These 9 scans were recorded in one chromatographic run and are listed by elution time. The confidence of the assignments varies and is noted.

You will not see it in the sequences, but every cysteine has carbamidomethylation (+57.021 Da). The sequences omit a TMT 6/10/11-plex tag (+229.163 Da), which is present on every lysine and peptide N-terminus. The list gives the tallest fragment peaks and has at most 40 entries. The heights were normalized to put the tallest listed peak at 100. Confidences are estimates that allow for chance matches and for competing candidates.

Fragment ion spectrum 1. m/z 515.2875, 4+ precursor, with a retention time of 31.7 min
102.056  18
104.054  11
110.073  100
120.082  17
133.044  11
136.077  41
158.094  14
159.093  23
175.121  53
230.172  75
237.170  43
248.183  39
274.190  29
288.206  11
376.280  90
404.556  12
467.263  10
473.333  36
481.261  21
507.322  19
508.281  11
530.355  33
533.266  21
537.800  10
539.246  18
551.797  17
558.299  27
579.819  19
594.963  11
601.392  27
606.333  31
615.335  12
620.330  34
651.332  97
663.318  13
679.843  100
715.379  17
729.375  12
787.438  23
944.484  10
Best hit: GGP[Oxidation]GSRGFPGADGVAGPK, probability 0.35
Interpreted peaks: 120.082 [imm. F], 230.172 [whole tag], 237.170 [y2++], 376.280 [y1], 473.333 [y2], 481.261 [b8++], 530.355 [y3], 558.299 [b10++], 601.392 [y4], 651.332 [b12++], 679.843 [b13++], 729.375 [b14++], 944.484 [b8-NH3]

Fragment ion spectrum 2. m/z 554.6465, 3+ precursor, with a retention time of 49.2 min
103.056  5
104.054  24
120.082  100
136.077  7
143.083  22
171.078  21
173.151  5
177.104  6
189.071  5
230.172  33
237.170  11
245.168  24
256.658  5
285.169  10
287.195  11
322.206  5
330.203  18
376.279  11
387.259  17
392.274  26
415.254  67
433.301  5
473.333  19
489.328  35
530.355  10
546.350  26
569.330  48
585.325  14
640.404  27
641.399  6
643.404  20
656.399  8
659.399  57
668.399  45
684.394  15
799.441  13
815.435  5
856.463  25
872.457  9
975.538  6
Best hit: GQPGVMGFP[Oxidation]GP[Oxidation]K, probability 0.75
Interpreted peaks: 104.054 [imm. M], 120.082 [imm. F], 143.083 [internal-P[Oxidation]G-CO], 171.078 [internal-P[Oxidation]G], 189.071 [internal-MG], 230.172 [whole tag], 245.168 [y2++], 287.195 [b1], 330.203 [y4++], 376.279 [y1], 387.259 [a2], 415.254 [b2], 489.328 [y2], 546.350 [y3], 569.330 [b4], 640.404 [a5], 659.399 [y4], 668.399 [b5], 799.441 [b6], 856.463 [b7]

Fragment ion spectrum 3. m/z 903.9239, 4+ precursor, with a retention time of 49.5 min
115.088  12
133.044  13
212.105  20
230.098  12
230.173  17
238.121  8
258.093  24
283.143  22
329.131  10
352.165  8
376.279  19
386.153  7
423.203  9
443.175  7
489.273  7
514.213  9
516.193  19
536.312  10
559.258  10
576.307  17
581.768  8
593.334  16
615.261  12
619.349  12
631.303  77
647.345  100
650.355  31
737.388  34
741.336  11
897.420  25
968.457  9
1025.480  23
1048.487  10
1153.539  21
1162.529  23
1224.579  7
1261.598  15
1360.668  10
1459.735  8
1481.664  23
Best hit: VCSAPCSGNVVVGTPNACAPCAGAGACSGGCK isolated at M+1, probability 0.95
Mods: only the fixed ones
Elemental formula: C138[13C]8H241N43[15N]2O49S6
Monoisotopic mass: 3610.6283 Da
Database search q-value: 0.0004
Protein match: Keratin, type II cuticular Hb6 (Krt86, P97861)
Interpreted peaks: 133.044 [imm. C(cam)], 212.105 [internal-PN], 230.098 [internal-PC-CO], 230.173 [whole tag], 258.093 [internal-PC], 283.143 [internal-PNA], 329.131 [internal-APC], 376.279 [y1], 386.153 [internal-PCAG], 443.175 [internal-PNAC], 489.273 [b2], 514.213 [internal-PNACA], 516.193 [internal-PCSGN], 536.312 [y2], 576.307 [b3], 593.334 [y3], 615.261 [internal-PCSGNV], 619.349 [a4], 647.345 [b4], 650.355 [y4], 737.388 [y5], 741.336 [y13++], 897.420 [y6], 968.457 [y7], 1025.480 [y8], 1048.487 [b8], 1153.539 [y10], 1162.529 [b9], 1224.579 [y11], 1261.598 [b10], 1360.668 [b11], 1459.735 [b12], 1481.664 [y13]

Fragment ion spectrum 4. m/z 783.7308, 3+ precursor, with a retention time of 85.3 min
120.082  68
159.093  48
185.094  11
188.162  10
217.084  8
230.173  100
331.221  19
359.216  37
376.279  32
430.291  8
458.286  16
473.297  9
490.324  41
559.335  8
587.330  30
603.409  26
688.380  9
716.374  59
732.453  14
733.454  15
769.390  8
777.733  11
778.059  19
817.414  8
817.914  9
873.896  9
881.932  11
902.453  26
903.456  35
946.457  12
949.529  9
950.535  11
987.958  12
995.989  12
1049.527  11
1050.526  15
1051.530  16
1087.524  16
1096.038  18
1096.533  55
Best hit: EVEEWFTTQSEELNK and a sodium ion in place of a proton (+21.982 Da), position not fixed by the fragments, probability 0.90
Protein match: Keratin, type I cuticular Ha4 (Krt34, Q9D646)
Interpreted peaks: 120.082 [imm. F], 159.093 [imm. W], 230.173 [whole tag], 331.221 [a1], 359.216 [b1], 376.279 [y1], 430.291 [a2], 458.286 [b2], 473.297 [y2-NH3], 490.324 [y2], 559.335 [a3], 587.330 [b3], 603.409 [y3], 688.380 [a4], 716.374 [b4], 732.453 [y4], 777.733 [precursor-H2O+++], 778.059 [precursor-NH3+++], 817.414 [y11++], 817.914 [y11++ isotope], 881.932 [y12++], 902.453 [b5], 946.457 [y13++], 995.989 [y14++], 1049.527 [b6], 1050.526 [b6 isotope], 1051.530 [b6 2nd isotope]

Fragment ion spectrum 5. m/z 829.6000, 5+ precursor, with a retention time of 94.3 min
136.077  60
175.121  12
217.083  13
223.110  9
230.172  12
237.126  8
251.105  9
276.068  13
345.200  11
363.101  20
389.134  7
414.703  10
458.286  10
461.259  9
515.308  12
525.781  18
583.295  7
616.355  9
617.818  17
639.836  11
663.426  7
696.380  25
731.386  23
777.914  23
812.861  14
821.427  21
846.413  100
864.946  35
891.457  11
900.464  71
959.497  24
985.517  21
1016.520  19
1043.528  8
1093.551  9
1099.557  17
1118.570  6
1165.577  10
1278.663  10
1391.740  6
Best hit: DLGTDDLGTYSCDVTDTDGIASSYLIDEEEMKR isolated at M+1, probability 0.99
Mods: only the fixed ones
Elemental formula: C168[13C]8H278N40[15N]2O68S2
Monoisotopic mass: 4141.9237 Da
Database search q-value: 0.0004
Protein match: Myomesin-1 (Myom1, Q62234)
Interpreted peaks: 136.077 [imm. Y], 175.121 [y1], 217.083 [internal-TD], 223.110 [internal-YS-CO], 230.172 [whole tag], 251.105 [internal-YS], 276.068 [internal-CD], 345.200 [b1], 363.101 [internal-SCD], 389.134 [internal-GTDD], 458.286 [b2], 461.259 [y5++], 515.308 [b3], 525.781 [y6++], 583.295 [y7++], 616.355 [b4], 639.836 [y8++], 663.426 [y3], 696.380 [y9++], 731.386 [b5], 777.914 [y10++], 821.427 [y11++], 846.413 [b6], 864.946 [y12++], 891.457 [y13-H2O++], 900.464 [y13++], 959.497 [b7], 985.517 [y15++], 1016.520 [b8], 1093.551 [y17++], 1099.557 [b9-H2O], 1165.577 [y7], 1278.663 [y8]

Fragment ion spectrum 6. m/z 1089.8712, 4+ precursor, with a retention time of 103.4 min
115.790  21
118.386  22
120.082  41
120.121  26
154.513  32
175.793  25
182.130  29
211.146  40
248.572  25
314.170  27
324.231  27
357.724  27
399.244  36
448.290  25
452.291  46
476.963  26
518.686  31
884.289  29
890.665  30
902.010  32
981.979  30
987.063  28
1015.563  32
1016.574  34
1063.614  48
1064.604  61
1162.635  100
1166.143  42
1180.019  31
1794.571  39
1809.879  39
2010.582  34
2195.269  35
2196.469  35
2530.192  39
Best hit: GLVTQSEAFPLLQVQLATGGVVDPVHGVHLPQEVAYK isolated at M+1, probability 0.60
Interpreted peaks: 120.082 [imm. F], 314.170 [internal-VVD], 324.231 [internal-PLL], 452.291 [internal-PLLQ], 902.010 [y14++], 1015.563 [b8], 1016.574 [b8 isotope], 1063.614 [y7], 1162.635 [b9], 1166.143 [y20++]

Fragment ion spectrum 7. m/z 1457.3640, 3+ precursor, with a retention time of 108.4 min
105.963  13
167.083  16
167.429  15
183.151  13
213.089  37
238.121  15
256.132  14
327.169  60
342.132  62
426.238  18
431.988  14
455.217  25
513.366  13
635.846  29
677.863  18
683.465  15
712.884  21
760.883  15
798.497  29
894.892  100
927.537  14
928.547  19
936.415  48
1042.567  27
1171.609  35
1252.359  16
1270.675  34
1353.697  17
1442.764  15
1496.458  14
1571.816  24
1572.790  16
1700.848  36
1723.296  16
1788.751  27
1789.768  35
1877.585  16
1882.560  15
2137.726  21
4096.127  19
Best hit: LGLGIDEDEVTAEEPSAAVPDEIPPLEGDEDASRMEEVD isolated at M+2, probability 0.90
Mods: only the fixed ones
Elemental formula: C181[13C]4H292N43[15N]O75S
Monoisotopic mass: 4367.0213 Da
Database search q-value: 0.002
Protein match: Heat shock protein HSP 90-beta (Hsp90ab1, P11499)
Interpreted peaks: 213.089 [internal-PD], 238.121 [internal-PSA-H2O], 256.132 [internal-PSA], 327.169 [internal-PSAA], 342.132 [internal-PDE], 426.238 [internal-PSAAV], 455.217 [internal-PDEI], 513.366 [b3], 683.465 [b5], 798.497 [b6], 894.892 [y16++], 927.537 [b7], 928.547 [b7 isotope], 936.415 [y8], 1042.567 [b8], 1171.609 [b9], 1270.675 [b10], 1442.764 [b12], 1571.816 [b13], 1700.848 [b14], 1788.751 [y16], 1789.768 [y16 isotope]

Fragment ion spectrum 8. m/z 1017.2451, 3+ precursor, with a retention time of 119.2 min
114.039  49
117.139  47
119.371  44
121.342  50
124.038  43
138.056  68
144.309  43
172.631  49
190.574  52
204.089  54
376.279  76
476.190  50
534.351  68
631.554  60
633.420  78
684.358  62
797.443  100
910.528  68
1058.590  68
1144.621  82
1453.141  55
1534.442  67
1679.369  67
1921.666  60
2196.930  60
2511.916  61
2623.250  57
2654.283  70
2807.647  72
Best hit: DPAGNILFSPICLSTSLSLAQVGTK isolated at M+2, probability 0.90
Mods: only the fixed ones
Elemental formula: C130[13C]8H229N31[15N]2O41S
Monoisotopic mass: 3046.6779 Da
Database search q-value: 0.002
Protein match: Serpin B5 (Serpinb5, P70124)
Interpreted peaks: 376.279 [y1], 534.351 [y3], 633.420 [y4], 684.358 [b5], 797.443 [b6], 910.528 [b7], 1144.621 [b9]

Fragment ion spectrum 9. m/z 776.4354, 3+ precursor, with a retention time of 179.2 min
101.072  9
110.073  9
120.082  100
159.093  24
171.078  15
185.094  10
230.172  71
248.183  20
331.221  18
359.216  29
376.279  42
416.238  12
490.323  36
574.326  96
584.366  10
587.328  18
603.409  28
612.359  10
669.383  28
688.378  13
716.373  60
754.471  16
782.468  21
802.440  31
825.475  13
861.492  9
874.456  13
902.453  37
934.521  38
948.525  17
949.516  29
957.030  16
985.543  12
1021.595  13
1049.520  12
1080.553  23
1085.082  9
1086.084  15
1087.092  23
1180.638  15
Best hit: EGPVGLP[Oxidation]GIDGRP[Oxidation]GPIGPAGPR, probability 0.30
Interpreted peaks: 230.172 [whole tag], 331.221 [a1], 359.216 [b1], 416.238 [b2], 574.326 [y12++], 584.366 [a4], 612.359 [b4], 669.383 [b5], 688.378 [y14++], 754.471 [a6], 782.468 [b6], 934.521 [y10]

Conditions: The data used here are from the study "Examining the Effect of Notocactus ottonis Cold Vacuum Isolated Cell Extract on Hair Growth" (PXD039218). Sample details: organism: Mus musculus; material: skin; treatment: vehicle (propylene glycol, ethanol, water); time: 1 week; fraction: 4. Protease: trypsin. Instrument: Q Exactive, HCD.